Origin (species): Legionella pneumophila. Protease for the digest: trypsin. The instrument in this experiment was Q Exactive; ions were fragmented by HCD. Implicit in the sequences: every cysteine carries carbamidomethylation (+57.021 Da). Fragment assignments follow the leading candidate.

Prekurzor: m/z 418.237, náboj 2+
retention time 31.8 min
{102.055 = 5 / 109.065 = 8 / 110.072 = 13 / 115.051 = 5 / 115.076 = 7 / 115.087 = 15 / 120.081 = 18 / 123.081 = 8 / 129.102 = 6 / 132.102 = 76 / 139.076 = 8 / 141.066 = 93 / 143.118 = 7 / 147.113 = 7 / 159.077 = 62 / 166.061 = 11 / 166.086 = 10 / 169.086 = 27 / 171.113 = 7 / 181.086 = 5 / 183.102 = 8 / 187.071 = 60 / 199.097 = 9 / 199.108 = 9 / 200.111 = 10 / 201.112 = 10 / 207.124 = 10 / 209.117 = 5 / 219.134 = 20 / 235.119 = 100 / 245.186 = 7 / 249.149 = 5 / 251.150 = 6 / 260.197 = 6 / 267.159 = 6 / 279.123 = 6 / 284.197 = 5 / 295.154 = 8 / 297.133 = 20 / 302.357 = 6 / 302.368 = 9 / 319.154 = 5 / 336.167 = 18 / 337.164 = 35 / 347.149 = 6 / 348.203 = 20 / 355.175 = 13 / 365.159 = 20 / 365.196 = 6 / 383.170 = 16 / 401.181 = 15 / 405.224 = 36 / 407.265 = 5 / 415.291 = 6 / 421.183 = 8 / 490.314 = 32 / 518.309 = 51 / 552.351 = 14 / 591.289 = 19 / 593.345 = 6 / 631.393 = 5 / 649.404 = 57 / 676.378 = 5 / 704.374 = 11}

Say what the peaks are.
y1 (132.10), y2 (245.19), y4 (415.29), y5 (552.35), y6 (649.40), b2 (187.07), b4 (421.18), b6 (591.29), b7 (704.37), y3-H2O (284.20), a2 (159.08), a7 (676.38), internal PHI (348.20), internal PHIG (405.22), internal PHIGL (518.31), immonium H (110.07)

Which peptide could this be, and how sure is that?
ADPHIGLL (98%)

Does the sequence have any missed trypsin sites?
Missed sites: 0.

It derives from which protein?
NADH-quinone oxidoreductase subunit D (nuoD, Q5ZRU1), residues 36 to 43.

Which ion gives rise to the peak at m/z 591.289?
m/z 591.289 corresponds to b6, i.e. the first 6 residues (ADPHIG), charge 1+.

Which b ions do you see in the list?
b2, b4, b6 and b7.